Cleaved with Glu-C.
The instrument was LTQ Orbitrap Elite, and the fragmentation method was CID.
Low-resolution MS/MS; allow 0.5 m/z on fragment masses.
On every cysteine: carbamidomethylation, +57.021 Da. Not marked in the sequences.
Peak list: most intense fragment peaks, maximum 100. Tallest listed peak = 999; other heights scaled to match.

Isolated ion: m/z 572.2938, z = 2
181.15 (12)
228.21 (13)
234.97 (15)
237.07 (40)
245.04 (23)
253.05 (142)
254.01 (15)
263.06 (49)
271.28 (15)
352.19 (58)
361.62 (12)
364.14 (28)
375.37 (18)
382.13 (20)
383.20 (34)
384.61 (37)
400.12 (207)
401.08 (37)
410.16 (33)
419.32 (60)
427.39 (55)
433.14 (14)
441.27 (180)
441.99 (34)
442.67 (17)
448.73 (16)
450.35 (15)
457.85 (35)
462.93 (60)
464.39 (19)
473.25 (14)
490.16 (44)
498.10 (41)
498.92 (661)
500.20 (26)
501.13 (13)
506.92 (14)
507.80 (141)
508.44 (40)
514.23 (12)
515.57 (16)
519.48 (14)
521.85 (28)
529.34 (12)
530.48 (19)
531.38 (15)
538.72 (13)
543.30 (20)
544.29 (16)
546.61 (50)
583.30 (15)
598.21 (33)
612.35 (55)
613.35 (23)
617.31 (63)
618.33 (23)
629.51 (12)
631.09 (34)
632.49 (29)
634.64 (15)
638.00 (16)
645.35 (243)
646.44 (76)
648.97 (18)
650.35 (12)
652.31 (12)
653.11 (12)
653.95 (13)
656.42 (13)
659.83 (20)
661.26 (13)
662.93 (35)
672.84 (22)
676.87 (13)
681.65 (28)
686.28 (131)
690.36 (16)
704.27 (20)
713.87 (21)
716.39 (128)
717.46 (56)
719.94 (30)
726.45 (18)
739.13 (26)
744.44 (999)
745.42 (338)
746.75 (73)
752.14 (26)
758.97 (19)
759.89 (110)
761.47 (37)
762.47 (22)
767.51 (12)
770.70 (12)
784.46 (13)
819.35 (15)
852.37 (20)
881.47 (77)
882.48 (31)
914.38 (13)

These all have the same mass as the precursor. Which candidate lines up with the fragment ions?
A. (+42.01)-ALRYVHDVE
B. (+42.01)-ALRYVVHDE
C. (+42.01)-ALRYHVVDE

Result: B, (+42.01)-ALRYVVHDE. b and y ions with a match: 7 for A, 12 for B and 9 for C.

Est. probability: 0.99
Annotated peaks:
* 744.44 = b6+
* 498.92 = b8++
* 745.42 = b6+ M+1
* 645.35 = b5+
* 400.12 = y3+
* 441.27 = b7++
* 716.39 = a6+
* 881.47 = b7+
* 646.44 = b5+ M+1
* 617.31 = a5+
* 263.06 = y2+
* 401.08 = y3+ M+1
* 383.20 = b3+
* 598.21 = y5+
* 882.48 = b7+ M+1
* 245.04 = y2-H2O+
* 382.13 = y3-H2O+